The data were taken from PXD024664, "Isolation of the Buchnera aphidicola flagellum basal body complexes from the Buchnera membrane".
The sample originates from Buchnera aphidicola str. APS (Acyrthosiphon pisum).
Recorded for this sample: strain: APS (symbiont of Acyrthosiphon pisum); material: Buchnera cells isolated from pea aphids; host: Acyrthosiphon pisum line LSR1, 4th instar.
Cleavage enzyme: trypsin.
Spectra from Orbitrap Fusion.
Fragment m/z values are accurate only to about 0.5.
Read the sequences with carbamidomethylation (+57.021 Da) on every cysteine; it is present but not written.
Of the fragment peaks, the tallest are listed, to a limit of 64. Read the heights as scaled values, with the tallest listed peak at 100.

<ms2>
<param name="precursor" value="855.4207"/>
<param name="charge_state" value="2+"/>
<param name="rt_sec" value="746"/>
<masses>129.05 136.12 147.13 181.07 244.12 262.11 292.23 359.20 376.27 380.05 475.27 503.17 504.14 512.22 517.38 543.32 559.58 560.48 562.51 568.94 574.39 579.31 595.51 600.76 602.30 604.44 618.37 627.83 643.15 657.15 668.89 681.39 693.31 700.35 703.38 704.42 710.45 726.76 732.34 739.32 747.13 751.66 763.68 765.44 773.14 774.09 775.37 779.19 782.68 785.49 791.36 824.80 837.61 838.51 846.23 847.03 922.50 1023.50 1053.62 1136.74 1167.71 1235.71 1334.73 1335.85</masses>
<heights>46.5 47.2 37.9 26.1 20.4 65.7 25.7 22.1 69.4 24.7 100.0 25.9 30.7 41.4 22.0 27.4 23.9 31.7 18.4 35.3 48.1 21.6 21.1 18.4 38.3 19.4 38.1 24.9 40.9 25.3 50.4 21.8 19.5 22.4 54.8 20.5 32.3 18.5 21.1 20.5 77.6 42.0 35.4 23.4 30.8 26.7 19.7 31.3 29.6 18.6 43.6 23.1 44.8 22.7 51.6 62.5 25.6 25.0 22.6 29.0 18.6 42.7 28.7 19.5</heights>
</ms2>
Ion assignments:
mz,ion
147.13,y1+
262.11,y2+
376.27,y3+
475.27,y4+
574.39,y5+
1053.62,y10+
1167.71,y11+
681.39,y13++
292.23,b2+
543.32,b5+
785.49,b8+
922.50,b9+
1023.50,b10+
512.22,b10++
568.94,b11++
1235.71,b12+
618.37,b12++
1334.73,b13+
129.05,y1-H2O+
244.12,y2-H2O+
359.20,y3-NH3+
700.35,a7+
846.23,prec-H2O++
1335.85,b13+ 13C
Suggested sequence: YQGGHNAGHTLVVNDK (confidence 0.99)
Chemical formula: C73H112N24O24; Intensity explained: 41%; Cleavages seen: 12 of 15; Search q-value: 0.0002; Neutral mass: 1708.827 Da; Residues whose order the peaks leave open: Y1-Q2, G4-H5, A7-G8